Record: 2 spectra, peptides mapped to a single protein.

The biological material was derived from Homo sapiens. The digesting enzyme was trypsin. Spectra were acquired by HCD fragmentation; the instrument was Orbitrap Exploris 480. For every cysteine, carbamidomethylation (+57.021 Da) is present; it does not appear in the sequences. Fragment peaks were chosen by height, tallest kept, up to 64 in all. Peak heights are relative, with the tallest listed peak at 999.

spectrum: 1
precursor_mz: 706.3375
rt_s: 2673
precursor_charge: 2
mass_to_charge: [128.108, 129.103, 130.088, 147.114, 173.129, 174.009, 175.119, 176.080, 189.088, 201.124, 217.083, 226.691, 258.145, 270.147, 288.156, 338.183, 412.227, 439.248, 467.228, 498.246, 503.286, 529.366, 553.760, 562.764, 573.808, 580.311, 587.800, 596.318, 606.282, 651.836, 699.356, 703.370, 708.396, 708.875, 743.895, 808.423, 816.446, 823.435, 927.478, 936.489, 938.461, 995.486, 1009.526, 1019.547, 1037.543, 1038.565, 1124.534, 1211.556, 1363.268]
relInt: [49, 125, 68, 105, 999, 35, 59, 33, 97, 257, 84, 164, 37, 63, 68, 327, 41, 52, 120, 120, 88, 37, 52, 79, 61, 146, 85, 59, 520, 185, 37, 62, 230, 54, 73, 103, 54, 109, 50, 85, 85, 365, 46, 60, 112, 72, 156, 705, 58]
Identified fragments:
- a2, 173.129
- y1, 175.119
- SE-28 internal, 189.088
- b2, 201.124
- SE internal, 217.083
- b3-18, 270.147
- b3, 288.156
- y2, 338.183
- y3, 467.228
- y8^2, 498.246
- y9-18^2, 553.760
- y9^2, 562.764
- y4, 580.311
- y10^2, 606.282
- y6, 823.435
- y7, 938.461
- y8, 995.486
- y9, 1124.534
- y10, 1211.556
Sequence: SISEGDDKIEYR
Estimated probability: 99%
Close rivals: -

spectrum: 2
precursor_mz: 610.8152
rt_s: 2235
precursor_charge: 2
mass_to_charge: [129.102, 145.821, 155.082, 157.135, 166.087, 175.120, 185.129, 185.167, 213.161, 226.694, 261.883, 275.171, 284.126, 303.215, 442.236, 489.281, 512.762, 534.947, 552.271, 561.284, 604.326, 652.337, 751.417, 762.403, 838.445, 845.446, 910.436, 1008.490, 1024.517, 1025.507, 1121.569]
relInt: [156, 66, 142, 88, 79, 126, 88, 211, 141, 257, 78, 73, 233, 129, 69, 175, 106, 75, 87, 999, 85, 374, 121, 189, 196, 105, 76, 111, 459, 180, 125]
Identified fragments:
- PG internal, 155.082
- y1, 175.120
- PGE internal, 284.126
- y2, 303.215
- y4, 489.281
- y9^2, 512.762
- y10-18^2, 552.271
- y10^2, 561.284
- y5, 652.337
- y6, 751.417
- y7, 838.445
- y9, 1024.517
- y10, 1121.569
Sequence: VPGESVYGEKR
Estimated probability: 99%
Close rivals: -

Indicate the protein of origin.
rRNA 2'-O-methyltransferase fibrillarin (FBL, P22087).

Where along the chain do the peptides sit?
VPGESVYGEKR (112-122), SISEGDDKIEYR (124-135).

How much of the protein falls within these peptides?
The sequence coverage is 23 of 321 residues, equal to 7%.